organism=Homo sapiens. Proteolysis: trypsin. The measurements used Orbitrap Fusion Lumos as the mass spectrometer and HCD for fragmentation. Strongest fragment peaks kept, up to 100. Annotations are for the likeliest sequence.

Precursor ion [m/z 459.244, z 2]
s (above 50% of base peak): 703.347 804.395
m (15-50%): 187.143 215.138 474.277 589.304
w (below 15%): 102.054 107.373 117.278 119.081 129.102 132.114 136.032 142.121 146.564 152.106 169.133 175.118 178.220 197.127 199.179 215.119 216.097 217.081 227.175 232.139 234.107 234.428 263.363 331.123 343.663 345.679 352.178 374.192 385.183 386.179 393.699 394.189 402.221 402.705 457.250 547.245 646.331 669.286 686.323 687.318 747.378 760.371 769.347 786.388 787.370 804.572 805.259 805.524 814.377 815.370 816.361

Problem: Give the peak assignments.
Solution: 175.118 y_1 | 232.139 y_2 | 474.277 y_3 | 589.304 y_4 | 703.347 y_5 | 352.178 y_5(2+) | 804.395 y_6 | 402.705 y_6(2+) | 215.138 b_2 | 457.250 y_3-17 | 686.323 y_5-17 | 343.663 y_5-17(2+) | 786.388 y_6-18 | 787.370 y_6-17 | 393.699 y_6-18(2+) | 394.189 y_6-17(2+) | 197.127 b_2-18 | 187.143 a_2 | 216.097 internal TN | 331.123 internal TND

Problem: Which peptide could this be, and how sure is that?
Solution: ITNDK[+114.0429]GR [high]

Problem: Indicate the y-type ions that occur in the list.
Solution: y1, y2, y3, y4, y5 and y6.

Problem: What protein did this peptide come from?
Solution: Heat shock-related 70 kDa protein 2 (HSPA2, P54652), residues 506 to 512 (not unique: other genes encoding it, 4).

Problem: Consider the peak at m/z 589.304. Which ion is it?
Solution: m/z 589.304, ion y_4, the last 4 residues (DKGR), charge 1+.

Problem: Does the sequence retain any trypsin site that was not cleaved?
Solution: Zero missed sites.